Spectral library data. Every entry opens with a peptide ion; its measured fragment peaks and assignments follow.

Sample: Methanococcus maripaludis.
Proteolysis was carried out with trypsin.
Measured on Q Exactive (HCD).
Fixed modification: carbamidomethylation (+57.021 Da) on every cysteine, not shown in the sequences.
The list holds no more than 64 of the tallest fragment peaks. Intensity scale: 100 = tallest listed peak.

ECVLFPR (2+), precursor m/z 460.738
70.066 / 7 "imm. P"
70.153 / 3
72.082 / 57 "imm. V"
84.045 / 14 "imm. E-H2O"
84.082 / 2
86.097 / 20 "imm. L/I"
102.056 / 14 "a_1"
110.072 / 2
112.088 / 3 "imm. R-NH3"
115.087 / 2
116.017 / 2
116.071 / 2
120.081 / 4 "imm. F"
127.087 / 2
129.066 / 56
133.043 / 4 "imm. C(cam)"
133.061 / 2
136.076 / 3
140.082 / 2
147.077 / 16
155.082 / 1
158.093 / 3 "y_1-NH3"
173.092 / 5
175.119 / 31 "y_1"
181.061 / 6
185.165 / 6 "int. VL-CO"
199.072 / 6
212.140 / 3
213.160 / 5 "int. VL"
215.439 / 3
215.452 / 2
227.049 / 4
232.112 / 11 "int. CV-CO"
233.165 / 3
244.076 / 27
252.135 / 7
254.161 / 2 "y_2-H2O"
255.044 / 3
255.146 / 26 "y_2-NH3"
260.107 / 4 "int. CV"
262.086 / 5 "a_2"
267.117 / 3
272.070 / 61 "b_2-H2O"
272.172 / 56 "y_2"
273.054 / 4
280.130 / 13
290.081 / 20 "b_2"
298.140 / 6
303.396 / 2
343.144 / 14
345.225 / 4
371.139 / 36 "b_3-H2O"
373.191 / 2 "int. CVL"
383.220 / 2
389.150 / 4 "b_3"
396.216 / 1 "y_6²⁺"
401.230 / 2 "y_3-H2O"
402.214 / 6 "y_3-NH3"
419.241 / 68 "y_3"
456.228 / 2
484.223 / 3 "b_4-H2O"
532.325 / 100 "y_4"
631.394 / 71 "y_5"
791.426 / 3 "y_6"
Confidence in the match: almost certain